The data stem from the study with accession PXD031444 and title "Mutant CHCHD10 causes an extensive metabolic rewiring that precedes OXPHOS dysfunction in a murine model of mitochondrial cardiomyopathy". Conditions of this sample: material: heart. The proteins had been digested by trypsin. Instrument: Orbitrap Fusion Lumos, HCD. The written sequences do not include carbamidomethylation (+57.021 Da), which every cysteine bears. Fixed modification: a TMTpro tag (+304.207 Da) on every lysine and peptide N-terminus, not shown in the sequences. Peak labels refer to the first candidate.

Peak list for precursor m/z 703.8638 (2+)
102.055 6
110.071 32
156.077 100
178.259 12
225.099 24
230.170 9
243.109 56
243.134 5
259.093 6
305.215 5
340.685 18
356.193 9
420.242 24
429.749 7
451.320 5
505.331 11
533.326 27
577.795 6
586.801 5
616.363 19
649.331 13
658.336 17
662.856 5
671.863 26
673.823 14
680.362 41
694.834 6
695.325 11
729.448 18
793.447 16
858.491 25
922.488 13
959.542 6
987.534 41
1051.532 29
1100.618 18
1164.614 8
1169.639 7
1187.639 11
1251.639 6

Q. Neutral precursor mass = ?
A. A neutral mass of 1405.713 Da follows from (m/z − 1.00728) × 2.

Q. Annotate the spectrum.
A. [(156.077, "y1"), (243.109, "y2"), (356.193, "y3"), (420.242, "b1"), (533.326, "b2"), (680.362, "b3"), (793.447, "b4"), (922.488, "b5"), (1051.532, "b6"), (1164.614, "b7"), (1251.639, "b8"), (225.099, "y2-18"), (616.363, "b3-64"), (729.448, "b4-64"), (858.491, "b5-64"), (987.534, "b6-64"), (1100.618, "b7-64"), (505.331, "a2"), (671.863, "prec-64^2+"), (243.134, "internal IE"), (259.093, "internal EE"), (102.055, "immonium E"), (110.071, "immonium H"), (305.215, "intact tag")]

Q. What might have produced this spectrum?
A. DIM(+15.99)IEELSH (confidence 99%)